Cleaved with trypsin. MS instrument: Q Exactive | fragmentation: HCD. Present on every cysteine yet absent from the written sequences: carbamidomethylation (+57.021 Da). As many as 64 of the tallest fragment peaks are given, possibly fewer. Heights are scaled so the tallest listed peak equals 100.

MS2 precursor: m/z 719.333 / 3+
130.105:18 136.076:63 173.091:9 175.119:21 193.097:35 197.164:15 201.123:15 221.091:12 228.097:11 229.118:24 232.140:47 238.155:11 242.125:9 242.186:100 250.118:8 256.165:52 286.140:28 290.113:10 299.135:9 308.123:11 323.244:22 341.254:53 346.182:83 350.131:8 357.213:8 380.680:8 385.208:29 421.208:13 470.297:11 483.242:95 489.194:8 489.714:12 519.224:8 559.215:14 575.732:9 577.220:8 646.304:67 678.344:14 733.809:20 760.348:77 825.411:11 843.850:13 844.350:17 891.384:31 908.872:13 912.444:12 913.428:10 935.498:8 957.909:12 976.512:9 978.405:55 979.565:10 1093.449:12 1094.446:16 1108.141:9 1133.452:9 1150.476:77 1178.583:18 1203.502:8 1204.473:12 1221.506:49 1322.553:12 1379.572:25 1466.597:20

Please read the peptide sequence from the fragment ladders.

Charge 3+ and m/z 719.333 put the neutral mass of the precursor at 2154.977 Da.

Start at 19.018 (water plus a proton) and follow the y series from the C-terminus:
y1 175.119: +156.101 = R
y2 232.140: +57.021 = G
y3 346.182: +114.042 = N
y4 483.242: +137.060 = H
y5 646.304: +163.062 = Y
y6 760.348: +114.044 = N
y7 891.384: +131.036 = M
y9 1093.449: +202.065 = a gap consistent with A + M, or D + S
y10 1150.476: +57.027 = G
y11 1221.506: +71.030 = A
y12 1322.553: +101.047 = T
y13 1379.572: +57.019 = G
y14 1466.597: +87.025 = S
Last y -> MH+ (whole peptide): 689.39 = residues left unassigned

The b ladder begins at 1.007 (a proton) and is read from the N-terminus:
b2 242.186: +241.179 = a gap consistent with K + L/I
b3 341.254: +99.068 = V
b4 470.297: +129.043 = E

Given the precursor mass, the b ion at 470.297 and the y ion at 1466.597 break bonds that are 220.10 apart: a gap consistent with G + Y

Reading, N- to C-terminus: {241.179}VE{220.10}SGTAG{202.065}MNYHNGR (unresolved stretches are given as masses).

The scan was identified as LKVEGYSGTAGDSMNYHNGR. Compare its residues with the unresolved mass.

241.179 = LK (calculated 241.179)
220.10 = GY (calculated 220.085)
202.065 = DS (calculated 202.059)
Calculated mass 2154.975 Da; observed 2154.977 Da.

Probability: 0.99
Peaks accounted for:
  136.076 immonium Y
  173.091 internal TA
  175.119 y1
  193.097 internal GY-CO
  201.123 internal VE-CO
  221.091 internal GY
  229.118 internal VE
  232.140 y2
  242.125 y4^2
  242.186 b2
  286.140 internal VEG
  290.113 internal GYS-H2O
  308.123 internal GYS
  323.244 b3-H2O
  341.254 b3
  346.182 y3
  357.213 internal KVE
  380.680 y6^2
  470.297 b4
  483.242 y4
  489.714 y8^2
  575.732 y10^2
  646.304 y5
  733.809 y14^2
  760.348 y6
  843.850 y16^2
  844.350 y16^2 13C
  891.384 y7
  957.909 y18^2
  1093.449 y9
  1094.446 y9 13C
  1133.452 y10-NH3
  1150.476 y10
  1203.502 y11-H2O
  1204.473 y11-NH3
  1221.506 y11
  1322.553 y12
  1379.572 y13
  1466.597 y14